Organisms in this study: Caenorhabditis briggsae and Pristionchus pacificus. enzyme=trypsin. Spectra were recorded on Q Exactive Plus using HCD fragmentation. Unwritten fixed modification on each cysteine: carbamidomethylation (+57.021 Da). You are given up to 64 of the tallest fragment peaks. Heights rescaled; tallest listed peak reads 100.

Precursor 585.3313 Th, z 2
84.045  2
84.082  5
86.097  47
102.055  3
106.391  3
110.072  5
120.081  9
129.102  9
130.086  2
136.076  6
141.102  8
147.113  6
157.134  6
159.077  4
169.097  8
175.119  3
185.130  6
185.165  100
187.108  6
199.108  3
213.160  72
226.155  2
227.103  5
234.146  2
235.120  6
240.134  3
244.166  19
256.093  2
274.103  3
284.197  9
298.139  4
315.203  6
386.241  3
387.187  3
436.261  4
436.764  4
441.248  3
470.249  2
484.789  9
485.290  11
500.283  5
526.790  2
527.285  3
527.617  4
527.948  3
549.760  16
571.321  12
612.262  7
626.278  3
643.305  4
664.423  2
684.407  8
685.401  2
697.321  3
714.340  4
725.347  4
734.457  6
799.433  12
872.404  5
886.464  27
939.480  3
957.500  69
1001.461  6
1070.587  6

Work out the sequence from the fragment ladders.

The neutral mass is 1168.648 Da for the 2+ precursor at m/z 585.3313.

y series read C-terminus first; origin at water plus a proton (19.018):
y1 147.113: +128.095 = K
y2 244.166: +97.053 = P
y3 315.203: +71.037 = A
y4 386.241: +71.038 = A
y5 500.283: +114.042 = N
y6 571.321: +71.038 = A
y7 684.407: +113.086 = L/I
y8 799.433: +115.026 = D
y9 886.464: +87.031 = S
y10 957.500: +71.036 = A
y11 1070.587: +113.087 = L/I
MH+ minus the last y ion: 99.07 = V

The b series goes from the N-terminus, and its starting value is a proton (1.007):
b2 213.160: +212.153 = tentatively L/I + V, order unknown
b3 284.197: +71.037 = A

With a calculated mass of 1168.645 Da, VLASDLANAAPK is the matched peptide. The masses do not tell L from I, so that choice is not read from the ladders.

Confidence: 99%
Matched peaks: 147.113 [y1], 244.166 [y2], 315.203 [y3], 386.241 [y4], 500.283 [y5], 571.321 [y6], 684.407 [y7], 799.433 [y8], 886.464 [y9], 957.500 [y10], 1070.587 [y11], 213.160 [b2], 284.197 [b3], 129.102 [y1-H2O], 130.086 [y1-NH3], 226.155 [y2-H2O], 470.249 [y10-H2O++], 526.790 [y11-H2O++], 527.285 [y11-NH3++], 185.165 [a2], 141.102 [int(AP-CO)], 157.134 [int(LA-CO)], 159.077 [int(AS)], 169.097 [int(AP)], 185.130 [int(LA)], 240.134 [int(AAP)], 256.093 [int(ASD-H2O)], 274.103 [int(ASD)], 387.187 [int(LASD)], 84.082 [immonium K-NH3], 86.097 [immonium L/I]